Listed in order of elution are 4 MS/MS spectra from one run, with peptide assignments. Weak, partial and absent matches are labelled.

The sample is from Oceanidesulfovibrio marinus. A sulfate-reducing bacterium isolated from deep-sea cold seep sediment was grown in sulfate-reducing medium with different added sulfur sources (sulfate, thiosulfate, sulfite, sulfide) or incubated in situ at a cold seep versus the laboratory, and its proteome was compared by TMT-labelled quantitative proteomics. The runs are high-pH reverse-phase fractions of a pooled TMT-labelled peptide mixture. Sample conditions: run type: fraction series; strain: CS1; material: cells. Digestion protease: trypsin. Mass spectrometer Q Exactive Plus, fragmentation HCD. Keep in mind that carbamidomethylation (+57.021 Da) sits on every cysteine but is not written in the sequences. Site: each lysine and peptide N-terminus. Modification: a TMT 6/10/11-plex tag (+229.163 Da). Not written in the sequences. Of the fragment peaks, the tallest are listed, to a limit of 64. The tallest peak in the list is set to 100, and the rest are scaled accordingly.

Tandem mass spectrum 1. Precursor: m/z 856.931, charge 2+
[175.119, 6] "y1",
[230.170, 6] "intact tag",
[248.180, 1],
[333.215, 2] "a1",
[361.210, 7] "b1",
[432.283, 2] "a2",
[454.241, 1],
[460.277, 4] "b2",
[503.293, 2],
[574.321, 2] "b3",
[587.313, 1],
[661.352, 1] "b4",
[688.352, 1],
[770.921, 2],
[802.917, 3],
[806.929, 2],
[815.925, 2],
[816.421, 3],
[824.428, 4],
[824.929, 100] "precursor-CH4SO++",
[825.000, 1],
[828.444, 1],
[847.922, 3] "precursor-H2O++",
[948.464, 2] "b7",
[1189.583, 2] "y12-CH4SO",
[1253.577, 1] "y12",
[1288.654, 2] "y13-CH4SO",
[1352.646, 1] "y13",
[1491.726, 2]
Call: MVNSGTEATM(+15.99)SALR [90%]
Modifications: oxidation on M10; Matched intensity: 84%

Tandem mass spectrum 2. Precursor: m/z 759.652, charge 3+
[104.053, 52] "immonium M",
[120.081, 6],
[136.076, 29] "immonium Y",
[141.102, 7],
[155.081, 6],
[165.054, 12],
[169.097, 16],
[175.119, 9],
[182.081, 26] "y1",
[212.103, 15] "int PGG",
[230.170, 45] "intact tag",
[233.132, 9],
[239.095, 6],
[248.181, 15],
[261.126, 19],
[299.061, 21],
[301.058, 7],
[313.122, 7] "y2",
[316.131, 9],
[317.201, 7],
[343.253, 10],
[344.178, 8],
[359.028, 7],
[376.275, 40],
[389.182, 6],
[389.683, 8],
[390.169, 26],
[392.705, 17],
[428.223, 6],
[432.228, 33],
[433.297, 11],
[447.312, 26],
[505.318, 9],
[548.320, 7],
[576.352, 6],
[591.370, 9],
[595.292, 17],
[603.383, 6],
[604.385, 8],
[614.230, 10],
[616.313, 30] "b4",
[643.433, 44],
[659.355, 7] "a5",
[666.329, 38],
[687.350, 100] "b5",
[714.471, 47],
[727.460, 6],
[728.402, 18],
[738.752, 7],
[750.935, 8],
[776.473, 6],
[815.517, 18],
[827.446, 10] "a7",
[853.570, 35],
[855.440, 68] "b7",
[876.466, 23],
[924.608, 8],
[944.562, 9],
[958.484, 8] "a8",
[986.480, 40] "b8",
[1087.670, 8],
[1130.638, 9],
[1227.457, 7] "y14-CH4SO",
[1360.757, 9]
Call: EEGAAPAMPGGM(+15.99)GGMGGM(+15.99)GGMY [30%]; else EEGAAPAMPGGM(+15.99)GGM(+15.99)GGMGGMY [25%]; else EEGAAPAMPGGMGGM(+15.99)GGM(+15.99)GGMY [25%]
Localization is not certain.
Apparently also in the isolation window: SDYAPIPVAK (2+), giving 376.275 -> y1; 432.228 -> b2; 447.312 -> y2; 595.292 -> b3; 643.433 -> y4; 666.329 -> b4; 853.570 -> y6; 876.466 -> b6; 924.608 -> y7; 1087.670 -> y8

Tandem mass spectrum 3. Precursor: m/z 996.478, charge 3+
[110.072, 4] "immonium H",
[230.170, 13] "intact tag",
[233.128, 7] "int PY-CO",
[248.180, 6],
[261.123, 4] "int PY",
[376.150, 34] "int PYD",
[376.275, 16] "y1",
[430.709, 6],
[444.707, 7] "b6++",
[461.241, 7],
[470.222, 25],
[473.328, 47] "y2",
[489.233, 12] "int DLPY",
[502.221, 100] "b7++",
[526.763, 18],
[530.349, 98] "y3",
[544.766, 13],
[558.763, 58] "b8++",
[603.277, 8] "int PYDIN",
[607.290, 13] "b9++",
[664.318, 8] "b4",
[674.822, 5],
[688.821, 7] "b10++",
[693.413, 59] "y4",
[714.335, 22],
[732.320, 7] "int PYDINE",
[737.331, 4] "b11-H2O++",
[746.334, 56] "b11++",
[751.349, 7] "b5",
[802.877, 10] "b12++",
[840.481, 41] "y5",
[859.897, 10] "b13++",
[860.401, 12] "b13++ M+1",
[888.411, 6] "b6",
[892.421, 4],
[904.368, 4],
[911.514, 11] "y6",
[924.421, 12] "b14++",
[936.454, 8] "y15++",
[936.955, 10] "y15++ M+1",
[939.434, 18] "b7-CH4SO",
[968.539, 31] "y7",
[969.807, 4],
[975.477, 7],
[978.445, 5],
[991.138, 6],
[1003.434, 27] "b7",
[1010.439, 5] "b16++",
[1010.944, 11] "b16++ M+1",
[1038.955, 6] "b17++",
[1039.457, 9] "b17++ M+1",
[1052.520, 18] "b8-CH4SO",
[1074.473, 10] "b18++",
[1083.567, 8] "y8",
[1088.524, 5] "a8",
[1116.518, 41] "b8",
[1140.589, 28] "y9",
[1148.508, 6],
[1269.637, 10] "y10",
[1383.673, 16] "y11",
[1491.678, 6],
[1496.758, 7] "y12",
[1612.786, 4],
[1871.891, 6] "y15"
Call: SAM(+15.99)ESHDLPYDINEGDGAFYGPK [99%]
Modifications: oxidation on M3; Matched intensity: 86%

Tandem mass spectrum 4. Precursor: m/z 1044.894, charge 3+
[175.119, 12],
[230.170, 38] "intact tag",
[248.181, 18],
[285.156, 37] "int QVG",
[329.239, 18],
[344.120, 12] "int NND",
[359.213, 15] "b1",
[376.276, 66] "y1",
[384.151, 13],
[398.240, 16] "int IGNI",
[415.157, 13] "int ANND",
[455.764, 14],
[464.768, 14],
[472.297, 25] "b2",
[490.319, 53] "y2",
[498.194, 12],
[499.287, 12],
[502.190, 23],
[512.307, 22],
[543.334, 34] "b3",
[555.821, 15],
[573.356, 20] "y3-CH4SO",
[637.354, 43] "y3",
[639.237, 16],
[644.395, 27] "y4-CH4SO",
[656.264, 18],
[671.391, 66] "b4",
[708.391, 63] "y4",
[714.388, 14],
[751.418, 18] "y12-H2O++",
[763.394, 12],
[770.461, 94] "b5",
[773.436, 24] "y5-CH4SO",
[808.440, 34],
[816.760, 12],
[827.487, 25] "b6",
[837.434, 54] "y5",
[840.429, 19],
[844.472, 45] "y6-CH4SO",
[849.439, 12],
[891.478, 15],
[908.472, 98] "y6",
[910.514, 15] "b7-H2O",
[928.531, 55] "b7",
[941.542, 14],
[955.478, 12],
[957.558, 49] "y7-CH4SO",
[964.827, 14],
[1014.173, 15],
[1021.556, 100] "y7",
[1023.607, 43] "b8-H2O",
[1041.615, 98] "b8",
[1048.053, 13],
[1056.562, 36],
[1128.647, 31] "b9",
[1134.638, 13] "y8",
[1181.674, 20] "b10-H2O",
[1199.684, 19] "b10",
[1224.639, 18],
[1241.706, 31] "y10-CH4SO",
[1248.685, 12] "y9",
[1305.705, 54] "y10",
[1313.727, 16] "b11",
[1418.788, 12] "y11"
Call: EIAQVGTISANNDATIGNIIAEAM(+15.99)NK [99%]
Modifications: oxidation on M24; Matched intensity: 76%